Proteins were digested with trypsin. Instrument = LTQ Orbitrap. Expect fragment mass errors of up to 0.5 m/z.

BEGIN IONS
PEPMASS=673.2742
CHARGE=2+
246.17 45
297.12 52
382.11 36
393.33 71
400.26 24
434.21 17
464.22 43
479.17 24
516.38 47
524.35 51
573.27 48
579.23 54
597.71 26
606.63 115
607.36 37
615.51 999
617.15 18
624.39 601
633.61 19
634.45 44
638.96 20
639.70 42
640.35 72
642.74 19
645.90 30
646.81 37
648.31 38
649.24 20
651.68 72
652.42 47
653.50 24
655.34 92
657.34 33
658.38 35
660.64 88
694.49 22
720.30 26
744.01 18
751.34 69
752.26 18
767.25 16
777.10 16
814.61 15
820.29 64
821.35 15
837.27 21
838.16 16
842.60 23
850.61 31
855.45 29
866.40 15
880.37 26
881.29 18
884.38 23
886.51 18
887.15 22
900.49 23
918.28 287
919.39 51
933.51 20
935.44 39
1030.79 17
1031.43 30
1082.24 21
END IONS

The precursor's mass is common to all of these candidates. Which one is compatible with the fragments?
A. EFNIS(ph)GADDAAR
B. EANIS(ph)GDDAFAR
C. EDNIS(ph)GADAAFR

B, peptide EANIS(ph)GDDAFAR.

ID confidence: secure, 99%
Assigned peaks: [(246.17, "y2"), (393.33, "y3"), (464.22, "y4"), (579.23, "y5"), (751.34, "y7"), (918.28, "y8"), (1031.43, "y9"), (573.27, "y10++"), (652.42, "b6"), (767.25, "b7"), (820.29, "y8-H3PO4"), (933.51, "y9-H3PO4"), (297.12, "b3-H2O"), (855.45, "b9-H3PO4"), (935.44, "b9-H2O"), (1082.24, "b10-H2O"), (400.26, "a4"), (624.39, "prec-H3PO4++"), (653.50, "b6 isotope"), (752.26, "y7 isotope"), (821.35, "y8-H3PO4 isotope"), (919.39, "y8 isotope")]